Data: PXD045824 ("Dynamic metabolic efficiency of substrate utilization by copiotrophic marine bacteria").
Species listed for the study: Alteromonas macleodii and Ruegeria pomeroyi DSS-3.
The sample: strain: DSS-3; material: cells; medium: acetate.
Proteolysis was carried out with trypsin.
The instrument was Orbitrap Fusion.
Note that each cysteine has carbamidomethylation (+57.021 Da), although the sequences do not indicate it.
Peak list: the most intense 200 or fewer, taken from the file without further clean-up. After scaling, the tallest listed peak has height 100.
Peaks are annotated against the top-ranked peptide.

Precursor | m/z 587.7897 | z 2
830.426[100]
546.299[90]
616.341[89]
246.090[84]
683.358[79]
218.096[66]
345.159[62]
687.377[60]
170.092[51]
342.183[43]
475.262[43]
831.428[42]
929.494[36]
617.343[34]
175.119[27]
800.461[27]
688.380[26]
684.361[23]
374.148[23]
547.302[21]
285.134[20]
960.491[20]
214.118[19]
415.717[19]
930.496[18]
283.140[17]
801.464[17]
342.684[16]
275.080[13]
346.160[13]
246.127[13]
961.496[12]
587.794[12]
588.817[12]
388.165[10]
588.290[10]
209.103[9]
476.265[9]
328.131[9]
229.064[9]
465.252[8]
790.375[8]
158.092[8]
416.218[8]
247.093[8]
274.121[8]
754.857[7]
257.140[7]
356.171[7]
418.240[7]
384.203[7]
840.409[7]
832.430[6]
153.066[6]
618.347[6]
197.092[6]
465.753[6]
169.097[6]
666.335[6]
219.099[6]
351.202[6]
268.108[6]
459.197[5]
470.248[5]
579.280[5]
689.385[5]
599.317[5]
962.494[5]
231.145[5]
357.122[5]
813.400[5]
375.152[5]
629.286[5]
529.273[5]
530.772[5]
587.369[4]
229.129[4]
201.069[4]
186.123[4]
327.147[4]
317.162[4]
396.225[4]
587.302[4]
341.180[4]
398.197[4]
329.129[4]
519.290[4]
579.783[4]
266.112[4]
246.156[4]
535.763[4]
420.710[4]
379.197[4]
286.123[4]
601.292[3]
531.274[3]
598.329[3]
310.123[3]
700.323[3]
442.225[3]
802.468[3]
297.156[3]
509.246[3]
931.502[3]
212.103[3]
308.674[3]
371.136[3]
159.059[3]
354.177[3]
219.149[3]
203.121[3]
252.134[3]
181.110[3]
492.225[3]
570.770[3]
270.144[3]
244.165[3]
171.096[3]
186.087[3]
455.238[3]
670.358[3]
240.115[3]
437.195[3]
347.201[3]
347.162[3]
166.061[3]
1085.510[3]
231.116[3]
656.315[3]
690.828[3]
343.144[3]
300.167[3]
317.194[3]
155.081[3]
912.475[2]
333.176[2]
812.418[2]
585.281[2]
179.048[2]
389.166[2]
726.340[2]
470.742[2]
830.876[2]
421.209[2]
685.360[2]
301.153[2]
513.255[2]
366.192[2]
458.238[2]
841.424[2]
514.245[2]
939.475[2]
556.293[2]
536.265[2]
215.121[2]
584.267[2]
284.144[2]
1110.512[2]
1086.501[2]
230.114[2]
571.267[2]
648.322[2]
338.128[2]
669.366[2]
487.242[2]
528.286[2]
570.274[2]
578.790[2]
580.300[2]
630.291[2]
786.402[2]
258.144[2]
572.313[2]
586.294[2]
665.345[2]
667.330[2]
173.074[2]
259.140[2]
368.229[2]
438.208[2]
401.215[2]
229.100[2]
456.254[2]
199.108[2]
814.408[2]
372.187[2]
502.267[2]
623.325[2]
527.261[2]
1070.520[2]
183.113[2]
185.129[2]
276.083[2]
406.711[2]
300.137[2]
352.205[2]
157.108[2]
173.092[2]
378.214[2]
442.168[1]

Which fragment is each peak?
y1 +R at 175.119 | y2 +A at 246.156 | y3 +A at 317.194 | y4 +T at 418.240 | y5 +G at 475.262 | y6 +A at 546.299 | y7 +H at 683.358 | y7(2+) at 342.183 | y8 +F at 830.426 | y8(2+) at 415.717 | y9 +V at 929.494 | y9(2+) at 465.252 | y10(2+) +M at 530.772 | b2 +NM at 246.090 | b3 +V at 345.159 | b4 +F at 492.225 | b5 +H at 629.286 | b6 +A at 700.323 | y1-H2O at 157.108 | y1-NH3 at 158.092 | y2-NH3 at 229.129 | y3-NH3 at 300.167 | y4-NH3 at 401.215 | y5-NH3 at 458.238 | y6-H2O at 528.286 | y6-NH3 at 529.273 | y7-H2O at 665.345 | y7-NH3 at 666.335 | y7-H2O(2+) at 333.176 | y8-H2O at 812.418 | y8-NH3 at 813.400 | y8-H2O(2+) at 406.711 | y9-NH3 at 912.475 | b2-NH3 at 229.064 | b3-H2O at 327.147 | b3-NH3 at 328.131 | a2 at 218.096 | a3 at 317.162 | a5 at 601.292 | precursor-H2O(2+) at 578.790 | precursor-NH3(2+) at 579.280 | precursor(2+) at 587.794 | internal TA-H2O at 155.081 | internal TA at 173.092 | internal HA-CO at 181.110 | internal MV-CO at 203.121 | internal HA at 209.103 | internal AGT-H2O at 212.103 | internal AGT at 230.114 | internal MV at 231.116 | internal FH-CO at 257.140 | internal FH at 285.134 | internal AGTA at 301.153 | internal FHA at 356.171 | internal VFH at 384.203 | internal VFHA at 455.238 | a2 isotope at 219.099 | b2 isotope at 247.093 | internal FH-CO isotope at 258.144 | y7(2+) isotope at 342.684 | b3 isotope at 346.160 | b3 2nd isotope at 347.162 | y8(2+) isotope at 416.218 | y9(2+) isotope at 465.753 | y5 isotope at 476.265 | y10(2+) isotope at 531.274 | y6 isotope at 547.302 | precursor-NH3(2+) isotope at 579.783 | precursor(2+) isotope at 588.290 | b5 isotope at 630.291 | y7 isotope at 684.361 | y7 2nd isotope at 685.360 | y8-NH3 isotope at 814.408 | y8 isotope at 831.428 | y8 2nd isotope at 832.430 | y9 isotope at 930.496 | y9 2nd isotope at 931.502

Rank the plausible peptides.
NMVFHAGTAAR (near certain, 99%)

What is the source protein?
Phosphoribosylamine--glycine ligase (purD, Q5LTR8, Ruegeria pomeroyi), residues 359 to 369.

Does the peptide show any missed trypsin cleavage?
The peptide contains none.

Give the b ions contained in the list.
b2, b3, b4, b5 and b6.